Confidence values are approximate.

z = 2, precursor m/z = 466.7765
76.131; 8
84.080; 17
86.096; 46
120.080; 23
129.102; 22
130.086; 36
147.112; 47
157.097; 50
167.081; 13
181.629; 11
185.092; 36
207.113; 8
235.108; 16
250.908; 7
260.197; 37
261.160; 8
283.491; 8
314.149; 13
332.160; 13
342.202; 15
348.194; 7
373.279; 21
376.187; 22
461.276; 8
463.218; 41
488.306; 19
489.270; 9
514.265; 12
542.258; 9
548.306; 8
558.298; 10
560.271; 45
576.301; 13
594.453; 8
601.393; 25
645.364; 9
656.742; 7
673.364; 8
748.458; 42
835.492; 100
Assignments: 147.112 [y1], 260.197 [y2], 373.279 [y3], 488.306 [y4], 601.393 [y5], 748.458 [y6], 835.492 [y7], 185.092 [b2], 332.160 [b3], 560.271 [b5], 129.102 [y1-H2O], 130.086 [y1-NH3], 167.081 [b2-H2O], 314.149 [b3-H2O], 542.258 [b5-H2O], 157.097 [a2], 207.113 [int. SF-CO], 235.108 [int. SF], 261.160 [int. FL], 342.202 [int. LDI], 348.194 [int. SFL], 376.187 [int. FLD], 463.218 [int. SFLD], 489.270 [int. FLDI], 84.080 [Imm-K-NH3], 86.096 [Imm-L/I], 120.080 [Imm-F]
Candidate: PSFLDILK (99%)
Formula: C45H73N9O12
Mass error: +0.6 ppm
Intensity explained: 86%
Bonds covered: 7 of 7
Species: Arabidopsis thaliana
Observed mass: 931.538 Da

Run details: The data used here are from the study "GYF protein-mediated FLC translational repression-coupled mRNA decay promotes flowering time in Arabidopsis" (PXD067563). Taxon: Arabidopsis thaliana. Recorded for this sample: material: seedlings; time: 1 week old; genotype: gyf-1 complemented with pGYF1-GYF1-GFP; treatment: GFP-Trap pull-down; extract: GFP-Trap immunoprecipitate, on-bead digest. Protease used: trypsin. Recorded with HCD fragmentation (instrument: Orbitrap Eclipse).